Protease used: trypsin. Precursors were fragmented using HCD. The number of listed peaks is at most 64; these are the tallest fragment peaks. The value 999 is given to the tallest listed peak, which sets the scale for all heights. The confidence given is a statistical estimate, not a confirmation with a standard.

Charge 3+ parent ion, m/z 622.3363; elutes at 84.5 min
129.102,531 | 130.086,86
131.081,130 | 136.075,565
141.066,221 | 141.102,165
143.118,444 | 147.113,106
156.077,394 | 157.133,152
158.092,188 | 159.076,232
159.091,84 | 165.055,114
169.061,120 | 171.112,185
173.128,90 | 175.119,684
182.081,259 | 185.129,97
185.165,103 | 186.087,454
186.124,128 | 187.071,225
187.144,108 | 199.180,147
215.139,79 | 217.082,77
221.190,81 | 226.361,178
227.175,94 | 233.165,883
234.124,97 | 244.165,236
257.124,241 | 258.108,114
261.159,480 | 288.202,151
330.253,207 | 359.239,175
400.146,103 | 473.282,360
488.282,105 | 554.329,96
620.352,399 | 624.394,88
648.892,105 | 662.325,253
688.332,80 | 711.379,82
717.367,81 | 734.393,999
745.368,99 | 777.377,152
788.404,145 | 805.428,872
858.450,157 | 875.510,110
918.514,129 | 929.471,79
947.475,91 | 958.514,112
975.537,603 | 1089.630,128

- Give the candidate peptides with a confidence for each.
  1. FLVDGSSALGLANFNAIR (prob. 0.99)

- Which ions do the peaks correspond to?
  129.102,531 [unassigned] | 130.086,86 [unassigned]
131.081,130 [internal SA-28] | 136.075,565 [unassigned]
141.066,221 [internal SA-18] | 141.102,165 [unassigned]
143.118,444 [internal LG-28] | 147.113,106 [unassigned]
156.077,394 [unassigned] | 157.133,152 [internal AL-28]
158.092,188 [y1-17] | 159.076,232 [internal SA]
159.091,84 [unassigned] | 165.055,114 [unassigned]
169.061,120 [unassigned] | 171.112,185 [internal LG]
173.128,90 [unassigned] | 175.119,684 [y1]
182.081,259 [unassigned] | 185.129,97 [internal AL]
185.165,103 [unassigned] | 186.087,454 [internal AN]
186.124,128 [unassigned] | 187.071,225 [unassigned]
187.144,108 [unassigned] | 199.180,147 [unassigned]
215.139,79 [unassigned] | 217.082,77 [unassigned]
221.190,81 [unassigned] | 226.361,178 [unassigned]
227.175,94 [unassigned] | 233.165,883 [a2]
234.124,97 [unassigned] | 244.165,236 [unassigned]
257.124,241 [unassigned] | 258.108,114 [unassigned]
261.159,480 [b2] | 288.202,151 [y2]
330.253,207 [unassigned] | 359.239,175 [y3]
400.146,103 [unassigned] | 473.282,360 [y4]
488.282,105 [unassigned] | 554.329,96 [unassigned]
620.352,399 [y5] | 624.394,88 [unassigned]
648.892,105 [unassigned] | 662.325,253 [unassigned]
688.332,80 [b7-18] | 711.379,82 [unassigned]
717.367,81 [y6-17] | 734.393,999 [y6]
745.368,99 [unassigned] | 777.377,152 [b8]
788.404,145 [y7-17] | 805.428,872 [y7]
858.450,157 [unassigned] | 875.510,110 [unassigned]
918.514,129 [y8] | 929.471,79 [b10-18]
947.475,91 [b10] | 958.514,112 [y9-17]
975.537,603 [y9] | 1089.630,128 [unassigned]

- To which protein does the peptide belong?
  Collagen alpha-3(VI) chain (COL6A3, P12111), residues 448 to 465.